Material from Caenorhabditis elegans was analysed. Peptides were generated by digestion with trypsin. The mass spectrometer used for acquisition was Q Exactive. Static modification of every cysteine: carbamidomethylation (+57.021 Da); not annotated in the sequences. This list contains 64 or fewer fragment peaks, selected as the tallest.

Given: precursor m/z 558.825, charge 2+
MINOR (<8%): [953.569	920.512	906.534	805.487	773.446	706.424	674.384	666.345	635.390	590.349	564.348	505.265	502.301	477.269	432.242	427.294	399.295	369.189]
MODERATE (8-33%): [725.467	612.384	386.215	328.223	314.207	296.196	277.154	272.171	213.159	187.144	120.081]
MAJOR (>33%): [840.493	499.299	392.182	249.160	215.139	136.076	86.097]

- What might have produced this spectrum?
  - YLDLILNPR, probability 99%

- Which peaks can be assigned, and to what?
  272.17 -> y2+ +PR | 386.22 -> y3+ +N | 499.30 -> y4+ +L | 612.38 -> y5+ +I | 725.47 -> y6+ +L | 840.49 -> y7+ +D | 953.57 -> y8+ +L | 277.15 -> b2+ +YL | 392.18 -> b3+ +D | 505.27 -> b4+ +L | 369.19 -> y3-NH3+ | 249.16 -> a2+ | 477.27 -> a4+ | 86.10 -> L/I immonium | 136.08 -> Y immonium

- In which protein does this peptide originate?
  Lysine--tRNA ligase (kars-1, Q22099), residues 210 to 218.

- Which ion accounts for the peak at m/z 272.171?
  You are looking at y2+ at m/z 272.171, which corresponds to the last 2 residues (PR), charge 1+.